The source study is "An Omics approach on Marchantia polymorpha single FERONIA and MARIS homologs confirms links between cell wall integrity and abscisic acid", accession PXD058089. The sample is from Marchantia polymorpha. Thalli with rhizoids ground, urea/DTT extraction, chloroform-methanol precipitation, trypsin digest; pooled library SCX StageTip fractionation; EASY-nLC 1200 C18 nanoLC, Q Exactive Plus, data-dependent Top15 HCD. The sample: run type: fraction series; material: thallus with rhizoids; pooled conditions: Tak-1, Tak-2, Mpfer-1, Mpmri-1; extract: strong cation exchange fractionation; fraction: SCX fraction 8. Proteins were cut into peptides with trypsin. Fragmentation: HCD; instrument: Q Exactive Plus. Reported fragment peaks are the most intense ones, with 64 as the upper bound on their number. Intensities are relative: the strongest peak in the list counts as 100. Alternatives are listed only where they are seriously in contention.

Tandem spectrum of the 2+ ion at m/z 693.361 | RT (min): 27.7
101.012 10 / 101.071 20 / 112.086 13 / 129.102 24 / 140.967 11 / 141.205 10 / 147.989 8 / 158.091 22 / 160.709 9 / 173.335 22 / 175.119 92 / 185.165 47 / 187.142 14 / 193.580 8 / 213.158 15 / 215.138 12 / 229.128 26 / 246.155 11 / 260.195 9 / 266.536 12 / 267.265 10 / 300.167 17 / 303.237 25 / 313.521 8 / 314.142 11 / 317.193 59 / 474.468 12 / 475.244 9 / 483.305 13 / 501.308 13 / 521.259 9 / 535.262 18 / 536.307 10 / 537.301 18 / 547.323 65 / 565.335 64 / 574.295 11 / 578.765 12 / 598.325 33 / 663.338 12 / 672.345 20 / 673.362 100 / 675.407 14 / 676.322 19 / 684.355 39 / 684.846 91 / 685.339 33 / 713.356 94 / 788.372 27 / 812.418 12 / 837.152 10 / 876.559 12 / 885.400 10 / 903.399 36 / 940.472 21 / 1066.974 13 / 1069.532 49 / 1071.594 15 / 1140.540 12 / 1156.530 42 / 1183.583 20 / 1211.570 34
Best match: IVNRDDVQEAAR
Confidence in the match: very high
PTMs: none
Molecular formula: C56H96N20O21
Monoisotopic mass: 1384.7059 Da
Backbone bonds with an ion: 9 of 11
Measured neutral mass: 1384.707 Da
Matched peaks:
ion	m/z
y6	673.362
b6	713.356
y1	175.119
parent-NH3^2+	684.846
y3	317.193
b9	1069.532
a2	185.165
y10-NH3	1156.530
parent-H2O^2+	684.355
y8	903.399
b5	598.325
y2-NH3	229.128
y1-NH3	158.091
b8	940.472
Q immonium	101.071
b9^2+	535.262
y3-NH3	300.167
b2	213.158
R-NH3 immonium	112.086
b4	483.305
y10-NH3^2+	578.765
b7	812.418
y5	574.295
y2	246.155
y8-H2O	885.400
y9-H2O^2+	521.259